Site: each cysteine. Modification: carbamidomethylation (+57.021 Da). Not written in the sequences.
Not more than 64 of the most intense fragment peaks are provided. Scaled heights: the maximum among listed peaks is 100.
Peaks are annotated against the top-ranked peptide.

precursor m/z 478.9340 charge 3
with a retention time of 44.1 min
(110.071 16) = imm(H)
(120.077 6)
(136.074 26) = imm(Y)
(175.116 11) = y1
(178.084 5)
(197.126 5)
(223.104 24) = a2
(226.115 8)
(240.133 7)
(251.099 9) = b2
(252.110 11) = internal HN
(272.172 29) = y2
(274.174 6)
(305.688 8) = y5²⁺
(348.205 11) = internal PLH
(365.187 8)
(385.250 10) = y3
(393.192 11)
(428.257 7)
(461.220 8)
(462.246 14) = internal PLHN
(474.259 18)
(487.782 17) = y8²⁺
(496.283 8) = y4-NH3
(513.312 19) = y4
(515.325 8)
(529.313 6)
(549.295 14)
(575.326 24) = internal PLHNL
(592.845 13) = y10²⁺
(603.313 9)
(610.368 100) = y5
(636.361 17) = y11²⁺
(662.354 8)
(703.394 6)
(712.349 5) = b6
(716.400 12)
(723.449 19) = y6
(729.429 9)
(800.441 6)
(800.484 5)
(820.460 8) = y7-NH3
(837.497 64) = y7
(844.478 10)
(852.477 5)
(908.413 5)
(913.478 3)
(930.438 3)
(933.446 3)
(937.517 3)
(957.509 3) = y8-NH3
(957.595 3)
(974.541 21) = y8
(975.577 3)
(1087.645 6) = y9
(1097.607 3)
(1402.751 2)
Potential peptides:
* YSPLHNLPQIPR - very high
Mods: none; Elemental formula: C66H103N19O17; Intensity explained: 70%; Order taken from the database: none

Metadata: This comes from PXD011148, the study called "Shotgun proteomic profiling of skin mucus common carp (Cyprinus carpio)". The sample material stems from Cyprinus carpio. The sample: material: skin mucus; treatment: Ichthyophthirius multifiliis exposure by cohabitation; time: 1 day post-exposure; group: exposed 1 day. Digestion protease: trypsin. Data acquired on TripleTOF 5600.